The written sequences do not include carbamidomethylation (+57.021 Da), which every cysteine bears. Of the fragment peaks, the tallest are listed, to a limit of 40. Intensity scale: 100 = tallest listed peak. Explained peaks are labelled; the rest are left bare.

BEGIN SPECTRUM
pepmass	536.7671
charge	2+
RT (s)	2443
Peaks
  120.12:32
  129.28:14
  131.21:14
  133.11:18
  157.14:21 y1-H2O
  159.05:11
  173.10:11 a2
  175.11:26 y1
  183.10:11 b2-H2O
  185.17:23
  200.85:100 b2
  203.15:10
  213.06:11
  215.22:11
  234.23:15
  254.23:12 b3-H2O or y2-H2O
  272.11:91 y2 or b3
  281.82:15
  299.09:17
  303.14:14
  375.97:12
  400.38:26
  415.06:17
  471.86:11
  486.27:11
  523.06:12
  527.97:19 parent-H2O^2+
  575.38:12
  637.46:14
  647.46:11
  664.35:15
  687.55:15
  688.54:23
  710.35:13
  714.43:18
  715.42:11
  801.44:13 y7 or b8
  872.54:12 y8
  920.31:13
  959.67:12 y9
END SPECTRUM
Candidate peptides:
  ISADDALDPR (very high)
Modified residues: none
Theoretical neutral mass: 1071.5197 Da
Mass error: -0.0 ppm
Intensity explained: 43%
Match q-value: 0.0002
Protein: Aromatic ring-hydroxylating dioxygenase subunit alpha (KEC54_03555, A0AAX3WKZ4)
Species: Methylorubrum extorquens
Order not shown by the fragments: A3-P9

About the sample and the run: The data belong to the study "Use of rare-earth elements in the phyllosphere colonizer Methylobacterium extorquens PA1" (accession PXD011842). The sample material stems from Methylorubrum extorquens PA1. Experimental condition: strain: PA1; material: bacterial cells. Peptides were generated by digestion with trypsin. The instrument was Orbitrap Fusion, and the fragmentation method was HCD. Fragment masses are of low resolution, good to about 0.5 m/z.